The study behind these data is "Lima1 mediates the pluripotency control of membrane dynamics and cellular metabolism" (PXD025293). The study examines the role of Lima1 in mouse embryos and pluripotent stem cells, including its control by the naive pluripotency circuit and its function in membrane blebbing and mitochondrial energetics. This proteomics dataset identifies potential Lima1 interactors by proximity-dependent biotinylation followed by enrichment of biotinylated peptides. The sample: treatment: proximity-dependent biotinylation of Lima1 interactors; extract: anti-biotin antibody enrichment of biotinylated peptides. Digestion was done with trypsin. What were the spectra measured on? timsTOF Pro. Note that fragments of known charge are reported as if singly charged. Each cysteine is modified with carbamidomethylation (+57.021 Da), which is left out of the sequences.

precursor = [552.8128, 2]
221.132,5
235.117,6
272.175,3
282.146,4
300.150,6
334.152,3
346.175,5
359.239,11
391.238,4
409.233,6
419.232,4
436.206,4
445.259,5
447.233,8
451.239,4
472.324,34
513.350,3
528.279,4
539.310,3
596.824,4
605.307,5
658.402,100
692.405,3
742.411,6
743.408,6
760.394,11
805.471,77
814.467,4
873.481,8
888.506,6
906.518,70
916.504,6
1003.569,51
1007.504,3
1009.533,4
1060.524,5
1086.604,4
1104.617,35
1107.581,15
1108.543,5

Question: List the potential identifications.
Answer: TPTFWILAR
Confidence: 99%
Also possible: none

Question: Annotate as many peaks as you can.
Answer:
282.146: b3-H2O
334.152: internal-FW
346.175: internal-PTF
359.239: y3
472.324: y4
658.402: y5
805.471: y6
888.506: y7-H2O
906.518: y7
1003.569: y8
1104.617: parent

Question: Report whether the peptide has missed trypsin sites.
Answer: Zero missed sites.